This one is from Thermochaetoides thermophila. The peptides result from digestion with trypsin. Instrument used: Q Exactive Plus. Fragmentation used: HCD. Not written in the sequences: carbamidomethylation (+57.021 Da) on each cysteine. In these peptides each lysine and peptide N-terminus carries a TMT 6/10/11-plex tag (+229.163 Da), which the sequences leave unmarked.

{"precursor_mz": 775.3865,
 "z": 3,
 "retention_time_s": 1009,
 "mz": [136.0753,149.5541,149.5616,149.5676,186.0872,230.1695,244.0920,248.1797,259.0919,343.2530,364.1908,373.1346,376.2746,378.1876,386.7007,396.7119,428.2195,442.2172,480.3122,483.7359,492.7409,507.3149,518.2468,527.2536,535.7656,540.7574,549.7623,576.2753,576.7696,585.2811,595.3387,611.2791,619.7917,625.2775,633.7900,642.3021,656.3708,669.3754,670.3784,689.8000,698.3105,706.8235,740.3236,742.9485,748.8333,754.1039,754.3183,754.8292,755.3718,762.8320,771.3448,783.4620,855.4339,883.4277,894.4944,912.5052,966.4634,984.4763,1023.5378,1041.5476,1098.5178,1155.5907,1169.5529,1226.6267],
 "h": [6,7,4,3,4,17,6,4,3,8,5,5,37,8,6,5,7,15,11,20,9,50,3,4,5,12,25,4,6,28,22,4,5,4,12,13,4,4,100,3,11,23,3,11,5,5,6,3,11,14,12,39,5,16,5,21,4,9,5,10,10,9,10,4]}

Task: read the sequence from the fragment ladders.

At charge 3+, a precursor m/z of 775.3865 gives a neutral mass of 2323.138 Da.

y series (read from the C-terminus; start 19.018, water plus a proton):
y1 376.2746: +357.2568 = K(+229.16)
y2 507.3149: +131.0403 = M
y3 670.3784: +163.0635 = Y
y4 783.4620: +113.0836 = L/I
y5 912.5052: +129.0432 = E
y6 1041.5476: +129.0424 = E
y7 1155.5907: +114.0431 = N
y8 1226.6267: +71.0360 = A
What is left from the last y ion to MH+: 1097.52 = a stretch that the mass alone does not identify

b series read N-terminus first; origin at a proton (1.007):
b1 343.2530: +342.2457 = L/I with the terminal +229.16
b2 480.3122: +137.0592 = H
b3 595.3387: +115.0265 = D
b4 755.3718: +160.0331 = C(+57.02)
b5 883.4277: +128.0559 = Q
b6 984.4763: +101.0486 = T
b7 1098.5178: +114.0415 = N
b8 1169.5529: +71.0351 = A

Peptide match IHDCQTNANEEIYMK; calc. mass 2323.134 Da. These steps cannot tell L from I.

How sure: near certain
Assigned peaks:
m/z 136.08: imm(Y)
m/z 186.09: internal-NA
m/z 230.17: tag ion
m/z 244.09: internal-NE
m/z 259.09: internal-EE
m/z 343.25: b1
m/z 373.13: internal-NEE
m/z 376.27: y1
m/z 378.19: b4++
m/z 442.22: b5++
m/z 480.31: b2
m/z 483.74: b6-H2O++
m/z 492.74: b6++
m/z 507.31: y2
m/z 540.76: b7-H2O++
m/z 549.76: b7++
m/z 576.28: b8-H2O++
m/z 576.77: b8-NH3++
m/z 585.28: b8++
m/z 595.34: b3
m/z 633.79: b9-NH3++
m/z 642.30: b9++
m/z 670.38: y3
m/z 698.31: b10-NH3++
m/z 706.82: b10++
m/z 755.37: b4
m/z 762.83: b11-NH3++
m/z 771.34: b11++
m/z 783.46: y4
m/z 855.43: a5
m/z 883.43: b5
m/z 894.49: y5-H2O
m/z 912.51: y5
m/z 966.46: b6-H2O
m/z 984.48: b6
m/z 1023.54: y6-H2O
m/z 1041.55: y6
m/z 1098.52: b7
m/z 1155.59: y7
m/z 1169.55: b8
m/z 1226.63: y8